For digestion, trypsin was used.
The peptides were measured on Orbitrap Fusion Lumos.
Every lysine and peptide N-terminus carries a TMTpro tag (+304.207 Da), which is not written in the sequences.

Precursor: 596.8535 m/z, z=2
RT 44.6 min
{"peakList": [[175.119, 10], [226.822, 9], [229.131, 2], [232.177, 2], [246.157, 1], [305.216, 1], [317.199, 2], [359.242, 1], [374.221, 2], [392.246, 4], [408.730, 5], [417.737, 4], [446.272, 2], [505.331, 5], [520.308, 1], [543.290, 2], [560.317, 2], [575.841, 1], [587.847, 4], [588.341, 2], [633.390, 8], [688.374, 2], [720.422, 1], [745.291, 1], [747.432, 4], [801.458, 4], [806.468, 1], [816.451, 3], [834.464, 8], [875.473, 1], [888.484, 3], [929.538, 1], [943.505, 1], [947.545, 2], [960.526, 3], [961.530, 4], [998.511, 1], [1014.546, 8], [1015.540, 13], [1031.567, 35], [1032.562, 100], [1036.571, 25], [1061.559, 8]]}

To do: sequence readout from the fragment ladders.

The precursor at m/z 596.8535 with charge 2+ has a neutral mass of 1191.692 Da.

y series read C-terminus first; origin at water plus a proton (19.018):
y1 175.119: +156.101 = R
y2 246.157: +71.038 = A
y3 359.242: +113.085 = L/I
y4 446.272: +87.030 = S
y5 560.317: +114.045 = N
y6 688.374: +128.057 = Q
y7 801.458: +113.084 = L/I
Mass difference, last y ion to MH+: 391.24 = S with the terminal +304.21

b ions, from the N-terminus, starting at a proton (1.007):
b1 392.246: +391.239 = S with the terminal +304.21
b2 505.331: +113.085 = L/I
b3 633.390: +128.059 = Q
b4 747.432: +114.042 = N
b5 834.464: +87.032 = S
b6 947.545: +113.081 = L/I
From the last b ion up to MH+ less water: 227.14 = a gap, perhaps A + R, or L/I + N, or Q + V

The peptide that matches is SLQNSLAR, with a calculated mass of 1191.690 Da. Telling L from I takes more than these masses.

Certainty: 99%
Interpreted peaks: 175.119: y1, 633.390: b3, 834.464: b5, 505.331: b2, 747.432: b4, 801.458: y7, 392.246: b1, 587.847: p-H2O(2+), 816.451: b5-H2O, 543.290: y5-NH3, 947.545: b6, 229.131: y2-NH3, 446.272: y4, 588.341: p-NH3(2+), 688.374: y6, 560.317: y5, 806.468: a5, 359.242: y3, 305.216: intact tag, 929.538: b6-H2O, 246.157: y2